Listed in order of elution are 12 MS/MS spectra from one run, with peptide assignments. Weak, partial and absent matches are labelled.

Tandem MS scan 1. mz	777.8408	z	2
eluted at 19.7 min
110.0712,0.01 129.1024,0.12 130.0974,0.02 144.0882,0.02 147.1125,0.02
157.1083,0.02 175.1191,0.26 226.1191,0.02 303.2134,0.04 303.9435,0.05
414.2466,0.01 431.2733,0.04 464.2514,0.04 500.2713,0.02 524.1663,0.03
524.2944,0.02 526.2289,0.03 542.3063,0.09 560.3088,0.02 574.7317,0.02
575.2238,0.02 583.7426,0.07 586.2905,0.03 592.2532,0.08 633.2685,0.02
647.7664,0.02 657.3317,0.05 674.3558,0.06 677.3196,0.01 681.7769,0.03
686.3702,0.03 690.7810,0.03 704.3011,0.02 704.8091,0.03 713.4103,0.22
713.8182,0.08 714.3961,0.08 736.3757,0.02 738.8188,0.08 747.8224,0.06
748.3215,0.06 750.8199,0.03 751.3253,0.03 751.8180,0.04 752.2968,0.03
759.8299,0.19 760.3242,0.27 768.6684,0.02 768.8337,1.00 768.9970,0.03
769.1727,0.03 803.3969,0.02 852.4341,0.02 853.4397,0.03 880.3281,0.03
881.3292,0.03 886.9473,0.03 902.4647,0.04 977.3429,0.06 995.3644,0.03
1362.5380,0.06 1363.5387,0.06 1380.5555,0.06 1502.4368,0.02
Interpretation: ELENEVENEQKR with a potassium ion in place of a proton (+37.956 Da); the site is not settled [90%]
Assignments:
- precursor-H2O++, 768.83
- y1, 175.12
- y4-H2O, 542.31
- b11-NH3, 1363.54
- b11, 1380.56
- y5, 674.36
- b11-H2O, 1362.54
- b8-H2O, 977.34
- y5-NH3, 657.33
- y7, 902.46
- y3, 431.27
- y2, 303.21
- b7, 881.33
- b8, 995.36
- b6, 752.30
- b4, 524.17
- b11++, 690.78
- b11-H2O++, 681.78
- y6, 803.40
- y4, 560.31
- y1-H2O, 157.11
- y3-NH3, 414.25

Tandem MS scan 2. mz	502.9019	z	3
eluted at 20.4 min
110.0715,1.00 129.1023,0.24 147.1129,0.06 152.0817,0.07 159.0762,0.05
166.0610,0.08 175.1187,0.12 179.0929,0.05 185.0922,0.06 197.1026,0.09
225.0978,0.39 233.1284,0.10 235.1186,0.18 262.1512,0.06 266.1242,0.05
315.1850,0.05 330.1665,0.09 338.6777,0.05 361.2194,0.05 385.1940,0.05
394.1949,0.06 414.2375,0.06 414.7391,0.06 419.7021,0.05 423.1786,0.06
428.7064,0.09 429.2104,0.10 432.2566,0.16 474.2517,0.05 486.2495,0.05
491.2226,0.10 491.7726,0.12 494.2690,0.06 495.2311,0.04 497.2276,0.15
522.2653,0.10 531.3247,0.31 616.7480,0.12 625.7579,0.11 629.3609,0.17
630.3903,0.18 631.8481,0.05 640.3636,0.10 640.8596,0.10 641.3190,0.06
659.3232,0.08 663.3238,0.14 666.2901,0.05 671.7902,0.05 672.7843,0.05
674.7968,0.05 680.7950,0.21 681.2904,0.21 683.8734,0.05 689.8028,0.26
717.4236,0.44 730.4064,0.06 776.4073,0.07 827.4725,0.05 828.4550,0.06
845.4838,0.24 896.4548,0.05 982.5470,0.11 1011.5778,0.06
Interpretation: unassigned

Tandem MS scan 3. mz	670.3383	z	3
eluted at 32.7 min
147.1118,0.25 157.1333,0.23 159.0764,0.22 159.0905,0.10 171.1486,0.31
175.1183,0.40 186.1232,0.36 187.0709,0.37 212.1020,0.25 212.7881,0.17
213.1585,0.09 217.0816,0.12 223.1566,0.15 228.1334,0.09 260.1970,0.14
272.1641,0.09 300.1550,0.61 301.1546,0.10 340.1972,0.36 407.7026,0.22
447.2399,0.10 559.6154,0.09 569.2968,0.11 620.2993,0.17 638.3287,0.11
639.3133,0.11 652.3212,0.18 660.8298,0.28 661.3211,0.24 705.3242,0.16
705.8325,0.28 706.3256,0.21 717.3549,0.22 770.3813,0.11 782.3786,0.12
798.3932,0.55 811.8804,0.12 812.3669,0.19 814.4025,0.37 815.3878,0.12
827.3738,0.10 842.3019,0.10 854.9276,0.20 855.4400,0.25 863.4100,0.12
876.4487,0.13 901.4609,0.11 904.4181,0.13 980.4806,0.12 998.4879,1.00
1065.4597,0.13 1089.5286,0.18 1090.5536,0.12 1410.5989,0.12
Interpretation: DALLGSNPNKPSPPSSPSSR isolated at M+1 [90%]
Intensity explained: 48%
Assignments:
- y10, 998.49
- b3, 300.16
- y16++, 798.39
- y1, 175.12
- b2, 187.07
- y8, 814.40
- int. PNK, 340.20
- y13-NH3++, 660.83
- int. NP, 212.10
- a2, 159.08
- y8++, 407.70
- y7, 717.35
- y17++, 854.93
- y6, 620.30
- b11-NH3, 1090.55
- y10-H2O, 980.48

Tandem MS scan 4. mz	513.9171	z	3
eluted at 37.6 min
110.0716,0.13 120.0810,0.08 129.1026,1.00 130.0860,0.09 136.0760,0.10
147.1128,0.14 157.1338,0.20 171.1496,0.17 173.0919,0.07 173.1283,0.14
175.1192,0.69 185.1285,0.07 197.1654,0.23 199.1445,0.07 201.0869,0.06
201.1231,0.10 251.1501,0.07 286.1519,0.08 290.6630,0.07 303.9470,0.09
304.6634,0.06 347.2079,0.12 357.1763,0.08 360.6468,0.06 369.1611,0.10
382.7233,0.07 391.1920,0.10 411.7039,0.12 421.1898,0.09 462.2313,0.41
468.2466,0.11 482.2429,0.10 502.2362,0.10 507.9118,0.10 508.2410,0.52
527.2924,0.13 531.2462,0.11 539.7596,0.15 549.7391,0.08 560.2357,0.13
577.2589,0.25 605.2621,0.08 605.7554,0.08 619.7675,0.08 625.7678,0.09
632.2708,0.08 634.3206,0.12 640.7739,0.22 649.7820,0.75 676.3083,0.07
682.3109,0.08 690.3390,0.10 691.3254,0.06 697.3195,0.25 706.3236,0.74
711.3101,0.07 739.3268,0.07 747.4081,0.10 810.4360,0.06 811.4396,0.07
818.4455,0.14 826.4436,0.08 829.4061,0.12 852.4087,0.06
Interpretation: KIAEQELLDASER and a calcium ion in place of two protons (+37.947 Da), position not fixed by the fragments [90%]
Assignments:
- y11++, 649.78
- y12++, 706.32
- y1, 175.12
- precursor-NH3+++, 508.24
- y4, 462.23
- y12-H2O++, 697.32
- y5, 577.26
- y11-H2O++, 640.77
- int. IA-CO, 157.13
- b9++, 539.76
- y5-NH3, 560.24
- b9-NH3++, 531.25
- b8++, 482.24
- y6, 690.34
- b6++, 369.16
- precursor-H2O+++, 507.91
- y3, 391.19
- y2-H2O, 286.15
- y10-H2O++, 605.26
- y9++, 549.74
- y10-NH3++, 605.76
- int. IA, 185.13
- int. AE-CO, 173.09
- b6-NH3++, 360.65
- int. AE, 201.09

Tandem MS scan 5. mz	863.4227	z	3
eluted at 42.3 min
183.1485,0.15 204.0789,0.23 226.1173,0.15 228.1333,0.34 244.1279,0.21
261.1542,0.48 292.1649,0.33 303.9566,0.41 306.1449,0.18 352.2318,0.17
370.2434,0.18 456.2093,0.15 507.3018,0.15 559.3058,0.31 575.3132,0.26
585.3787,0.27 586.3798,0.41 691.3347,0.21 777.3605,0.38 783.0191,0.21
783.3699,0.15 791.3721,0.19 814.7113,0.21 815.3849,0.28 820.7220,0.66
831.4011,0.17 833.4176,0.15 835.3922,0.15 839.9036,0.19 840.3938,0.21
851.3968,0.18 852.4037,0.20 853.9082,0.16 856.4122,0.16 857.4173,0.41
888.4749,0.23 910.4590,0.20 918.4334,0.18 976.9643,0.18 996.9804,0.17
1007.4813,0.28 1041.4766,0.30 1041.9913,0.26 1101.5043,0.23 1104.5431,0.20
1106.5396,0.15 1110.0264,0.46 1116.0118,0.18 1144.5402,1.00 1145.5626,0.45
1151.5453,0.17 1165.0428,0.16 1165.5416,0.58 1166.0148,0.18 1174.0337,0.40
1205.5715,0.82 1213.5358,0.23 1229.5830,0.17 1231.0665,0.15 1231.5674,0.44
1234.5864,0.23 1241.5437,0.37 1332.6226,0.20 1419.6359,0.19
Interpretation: no reliable match

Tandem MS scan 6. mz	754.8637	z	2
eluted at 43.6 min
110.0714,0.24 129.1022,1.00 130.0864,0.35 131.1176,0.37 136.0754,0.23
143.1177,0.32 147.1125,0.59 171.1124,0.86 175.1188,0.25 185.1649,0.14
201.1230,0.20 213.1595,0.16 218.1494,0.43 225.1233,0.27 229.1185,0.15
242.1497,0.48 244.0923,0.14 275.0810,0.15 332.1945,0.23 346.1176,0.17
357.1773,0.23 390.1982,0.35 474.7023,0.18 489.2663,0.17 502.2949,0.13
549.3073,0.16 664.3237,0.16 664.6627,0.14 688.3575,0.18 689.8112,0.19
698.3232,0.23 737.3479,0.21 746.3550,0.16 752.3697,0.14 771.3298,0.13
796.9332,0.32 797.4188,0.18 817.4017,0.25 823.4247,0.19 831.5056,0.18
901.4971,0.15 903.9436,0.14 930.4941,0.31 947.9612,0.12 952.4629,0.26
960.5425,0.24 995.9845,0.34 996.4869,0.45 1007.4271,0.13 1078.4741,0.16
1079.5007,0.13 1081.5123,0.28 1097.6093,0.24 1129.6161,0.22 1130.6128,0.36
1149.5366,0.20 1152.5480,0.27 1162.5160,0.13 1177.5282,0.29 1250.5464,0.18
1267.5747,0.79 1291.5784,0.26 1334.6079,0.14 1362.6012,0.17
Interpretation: LQDAEEAVEAVNAK with a sodium ion in place of a proton (+21.982 Da) (unlocalised) [90%]
Assignments:
- y1-H2O, 129.10
- y12, 1267.57
- y1, 147.11
- b2, 242.15
- y2, 218.15
- y1-NH3, 130.09
- b11, 1177.53
- y10, 1081.51
- y11, 1152.55
- b2-NH3, 225.12
- b12, 1291.58
- y9, 952.46
- y13++, 698.32
- y3, 332.19
- b3, 357.18
- a11, 1149.54
- y2-NH3, 201.12
- y8, 823.42
- y13-NH3++, 689.81
- y12-NH3, 1250.55
- b13, 1362.60
- b10, 1078.47
- precursor-NH3++, 746.36
- b9, 1007.43
- y5, 502.29

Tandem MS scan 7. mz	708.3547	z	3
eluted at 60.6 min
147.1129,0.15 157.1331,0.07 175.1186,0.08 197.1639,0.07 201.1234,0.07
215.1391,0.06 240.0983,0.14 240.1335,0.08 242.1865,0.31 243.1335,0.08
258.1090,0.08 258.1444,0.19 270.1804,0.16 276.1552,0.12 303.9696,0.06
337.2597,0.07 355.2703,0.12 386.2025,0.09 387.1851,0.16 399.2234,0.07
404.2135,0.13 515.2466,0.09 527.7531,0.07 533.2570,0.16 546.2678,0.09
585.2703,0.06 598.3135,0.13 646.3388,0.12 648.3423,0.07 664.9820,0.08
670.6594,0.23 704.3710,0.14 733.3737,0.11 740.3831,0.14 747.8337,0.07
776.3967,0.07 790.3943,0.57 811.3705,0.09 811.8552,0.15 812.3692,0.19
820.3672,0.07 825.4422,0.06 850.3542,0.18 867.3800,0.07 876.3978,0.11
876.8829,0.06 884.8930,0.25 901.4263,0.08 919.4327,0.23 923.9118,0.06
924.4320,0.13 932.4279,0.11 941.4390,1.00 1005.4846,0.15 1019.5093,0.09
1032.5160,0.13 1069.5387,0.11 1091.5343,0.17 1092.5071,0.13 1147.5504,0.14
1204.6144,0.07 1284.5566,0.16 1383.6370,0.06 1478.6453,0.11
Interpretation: IKLEQQVDDLEGSLEQEK, carrying a sodium ion in place of a proton (+21.982 Da) at an undetermined site [90%]
Assignments:
- y16++, 941.44
- y7, 790.39
- b2, 242.19
- y15++, 884.89
- y17+++, 670.66
- y8, 919.43
- y2-H2O, 258.14
- b9, 1091.53
- y3-NH3, 387.19
- y11, 1284.56
- y4, 533.26
- y1, 147.11
- y17++, 1005.48
- y14-NH3++, 811.86
- y10, 1147.55
- int. EQ-H2O, 240.10
- y3, 404.21
- y9, 1032.52
- y2, 276.16
- b3, 355.27
- y5, 646.34
- y16-H2O++, 932.43
- y6, 733.37
- y4-H2O, 515.25
- b9++, 546.27
- y14-H2O++, 811.37
- y3-H2O, 386.20
- y8-H2O, 901.43
- int. LE, 243.13
- int. EQ, 258.11
- y13-NH3++, 747.83
- int. SL, 201.12
- b3-H2O, 337.26
- b10, 1204.61
- y14++, 820.37
- int. LE-CO, 215.14
- y12, 1383.64

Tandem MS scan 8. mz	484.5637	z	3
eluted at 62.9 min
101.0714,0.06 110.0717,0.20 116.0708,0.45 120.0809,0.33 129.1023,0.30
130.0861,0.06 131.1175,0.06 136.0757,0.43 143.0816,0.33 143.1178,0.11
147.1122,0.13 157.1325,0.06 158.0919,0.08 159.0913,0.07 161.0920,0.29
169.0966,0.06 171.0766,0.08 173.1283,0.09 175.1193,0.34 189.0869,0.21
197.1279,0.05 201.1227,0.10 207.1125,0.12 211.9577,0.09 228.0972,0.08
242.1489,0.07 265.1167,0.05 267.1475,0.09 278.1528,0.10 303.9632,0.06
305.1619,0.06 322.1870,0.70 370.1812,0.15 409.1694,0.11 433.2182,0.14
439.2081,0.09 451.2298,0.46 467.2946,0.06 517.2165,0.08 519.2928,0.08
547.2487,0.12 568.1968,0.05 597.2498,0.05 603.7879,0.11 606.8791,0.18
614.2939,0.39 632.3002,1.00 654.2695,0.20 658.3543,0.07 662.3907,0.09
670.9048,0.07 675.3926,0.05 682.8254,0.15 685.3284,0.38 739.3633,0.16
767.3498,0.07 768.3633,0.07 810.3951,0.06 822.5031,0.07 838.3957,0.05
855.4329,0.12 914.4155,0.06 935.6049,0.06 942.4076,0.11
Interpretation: STGLTDGIAYEFR with a sodium ion in place of a proton (+21.982 Da) (unlocalised) [90%]
Assignments:
- y11++, 632.30
- y2, 322.19
- y3, 451.23
- imm Y, 136.08
- y4, 614.29
- y5, 685.33
- y1, 175.12
- imm F, 120.08
- a2, 161.09
- b2, 189.09
- b7, 654.27
- a8, 739.36
- y12++, 682.83
- y3-H2O, 433.22
- y9++, 547.25
- y7, 855.43
- y10++, 603.79
- int. GLTD[+21.9819], 409.17
- y1-NH3, 158.09
- b3-H2O, 228.10
- b2-H2O, 171.08
- b8, 767.35
- int. GIA, 242.15
- y2-NH3, 305.16
- a9, 810.40
- b9, 838.40
- b6, 597.25

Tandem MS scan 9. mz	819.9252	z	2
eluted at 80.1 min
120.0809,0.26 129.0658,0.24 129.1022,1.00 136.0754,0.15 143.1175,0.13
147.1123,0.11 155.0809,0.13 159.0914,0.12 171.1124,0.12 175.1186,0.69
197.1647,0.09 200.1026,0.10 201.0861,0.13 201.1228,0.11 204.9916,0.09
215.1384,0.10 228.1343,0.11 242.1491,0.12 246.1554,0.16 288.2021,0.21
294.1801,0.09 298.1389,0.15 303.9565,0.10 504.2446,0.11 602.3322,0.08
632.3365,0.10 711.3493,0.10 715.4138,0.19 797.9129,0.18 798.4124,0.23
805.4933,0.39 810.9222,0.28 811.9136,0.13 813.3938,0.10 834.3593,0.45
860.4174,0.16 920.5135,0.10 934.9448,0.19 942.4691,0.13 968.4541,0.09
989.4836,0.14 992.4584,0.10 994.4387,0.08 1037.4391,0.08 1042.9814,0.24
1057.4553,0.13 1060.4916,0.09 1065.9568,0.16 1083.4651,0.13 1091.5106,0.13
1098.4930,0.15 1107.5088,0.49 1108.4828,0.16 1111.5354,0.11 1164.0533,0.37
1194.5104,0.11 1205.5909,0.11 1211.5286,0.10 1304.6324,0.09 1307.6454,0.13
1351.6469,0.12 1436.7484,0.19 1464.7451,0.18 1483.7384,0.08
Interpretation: VTNPVGEDVASIFLR with a sodium ion in place of a proton (+21.982 Da); the site is not settled [40%]
Assignments:
- y1, 175.12
- b8, 834.36
- y7, 805.49
- precursor-H2O++, 810.92
- imm F, 120.08
- y2, 288.20
- b3-NH3, 298.14
- b13, 1351.65
- b2, 201.12
- y10-NH3, 1111.54
- y13-NH3++, 711.35
- y8, 920.51

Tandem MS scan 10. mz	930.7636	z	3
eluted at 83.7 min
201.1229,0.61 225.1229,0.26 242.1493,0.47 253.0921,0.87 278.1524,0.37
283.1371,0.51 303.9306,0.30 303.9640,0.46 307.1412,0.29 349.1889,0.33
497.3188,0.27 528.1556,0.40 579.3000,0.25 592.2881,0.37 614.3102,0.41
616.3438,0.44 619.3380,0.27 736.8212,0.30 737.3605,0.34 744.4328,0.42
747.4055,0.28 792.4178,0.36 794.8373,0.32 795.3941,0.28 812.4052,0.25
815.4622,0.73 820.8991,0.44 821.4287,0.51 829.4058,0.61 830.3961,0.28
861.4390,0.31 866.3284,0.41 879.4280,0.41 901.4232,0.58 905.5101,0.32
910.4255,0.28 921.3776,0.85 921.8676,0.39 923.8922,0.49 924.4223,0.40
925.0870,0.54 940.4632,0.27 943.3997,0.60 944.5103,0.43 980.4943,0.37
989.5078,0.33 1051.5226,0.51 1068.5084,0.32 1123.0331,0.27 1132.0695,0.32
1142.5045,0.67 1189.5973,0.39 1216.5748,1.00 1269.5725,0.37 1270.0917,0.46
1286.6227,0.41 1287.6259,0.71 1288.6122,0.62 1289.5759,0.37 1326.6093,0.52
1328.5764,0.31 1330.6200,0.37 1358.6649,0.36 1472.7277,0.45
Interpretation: HDC[+57.0215]DLLREQYEEEQEAKAELQR isolated at M+1 [60%]; HDC[+57.0215]DLLREQYEEEQ[+0.9840]EAKAELQR [30%]
Assignments (best match):
- b2, 253.09
- y7, 815.46
- y21++, 1326.61
- y5, 616.34
- y8, 944.51
- y6, 744.43
- b4, 528.16
- precursor-H2O+++, 924.42
- b12++, 794.84
- b7, 910.43

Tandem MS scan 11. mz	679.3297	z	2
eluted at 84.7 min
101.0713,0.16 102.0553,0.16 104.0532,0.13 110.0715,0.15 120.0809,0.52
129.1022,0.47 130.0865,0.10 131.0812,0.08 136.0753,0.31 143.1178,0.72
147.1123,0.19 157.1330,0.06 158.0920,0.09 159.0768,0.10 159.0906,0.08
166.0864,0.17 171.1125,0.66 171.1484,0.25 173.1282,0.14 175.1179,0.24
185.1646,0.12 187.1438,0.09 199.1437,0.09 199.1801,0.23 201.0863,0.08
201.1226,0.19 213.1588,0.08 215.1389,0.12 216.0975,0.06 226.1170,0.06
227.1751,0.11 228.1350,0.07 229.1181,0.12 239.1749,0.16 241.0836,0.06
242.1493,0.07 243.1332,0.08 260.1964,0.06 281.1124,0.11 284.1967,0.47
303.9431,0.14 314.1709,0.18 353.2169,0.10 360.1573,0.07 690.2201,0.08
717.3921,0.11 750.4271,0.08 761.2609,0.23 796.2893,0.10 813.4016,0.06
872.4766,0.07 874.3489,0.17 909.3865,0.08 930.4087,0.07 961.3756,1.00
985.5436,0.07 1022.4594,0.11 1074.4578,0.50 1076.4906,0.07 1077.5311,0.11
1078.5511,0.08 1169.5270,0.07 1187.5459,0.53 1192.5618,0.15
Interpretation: AVLLSLAEEEDF plus a sodium ion in place of a proton (+21.982 Da), site not determined [90%]
Assignments:
- y8, 961.38
- a2, 143.12
- b2, 171.11
- y10, 1187.55
- imm F, 120.08
- y9, 1074.46
- b3, 284.20
- y6, 761.26
- int. LL-CO, 199.18
- int. LS, 201.12
- y7, 874.35
- y1, 166.09
- imm E, 102.06
- b11, 1192.56
- int. LS-CO, 173.13
- int. VL-CO, 185.16
- b10, 1077.53
- int. LL, 227.18
- y2, 281.11
- int. VL, 213.16
- y5, 690.22
- y10-H2O, 1169.53

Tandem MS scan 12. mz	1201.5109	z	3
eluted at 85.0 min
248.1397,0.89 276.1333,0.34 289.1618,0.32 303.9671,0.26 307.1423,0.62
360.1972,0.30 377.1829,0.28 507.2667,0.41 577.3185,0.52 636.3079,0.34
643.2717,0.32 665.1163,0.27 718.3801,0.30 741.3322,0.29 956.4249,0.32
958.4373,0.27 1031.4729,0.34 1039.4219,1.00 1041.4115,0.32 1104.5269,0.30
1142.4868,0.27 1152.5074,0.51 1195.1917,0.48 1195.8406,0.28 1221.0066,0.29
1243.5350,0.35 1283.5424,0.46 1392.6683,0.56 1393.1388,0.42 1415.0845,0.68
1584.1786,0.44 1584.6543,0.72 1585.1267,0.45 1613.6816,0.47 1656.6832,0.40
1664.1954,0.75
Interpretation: QFTGPEIQFLLSC[+57.0215]SEADENEMINC[+57.0215]EEFANR with an aluminium ion in place of three protons (+23.958 Da) (unlocalised) [40%]
Assignments:
- y8, 1039.42
- a2, 248.14
- y28++, 1664.20
- y9, 1152.51
- y27++, 1613.68
- y10, 1283.54
- y4, 507.27
- b2, 276.13
- y5, 636.31
- b9-NH3, 1031.47
- y2, 289.16
- b6-NH3, 643.27
- y3, 360.20
- b3, 377.18
- precursor-NH3+++, 1195.84

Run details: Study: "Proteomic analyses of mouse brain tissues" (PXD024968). The specimen is from Mus musculus. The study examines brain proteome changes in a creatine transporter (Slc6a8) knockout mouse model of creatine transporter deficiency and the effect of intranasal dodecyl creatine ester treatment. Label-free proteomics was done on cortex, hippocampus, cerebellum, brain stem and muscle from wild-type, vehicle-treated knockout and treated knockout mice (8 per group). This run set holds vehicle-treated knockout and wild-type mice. Proteolysis was carried out with trypsin. Fragment spectra were generated by HCD and measured on Q Exactive HF.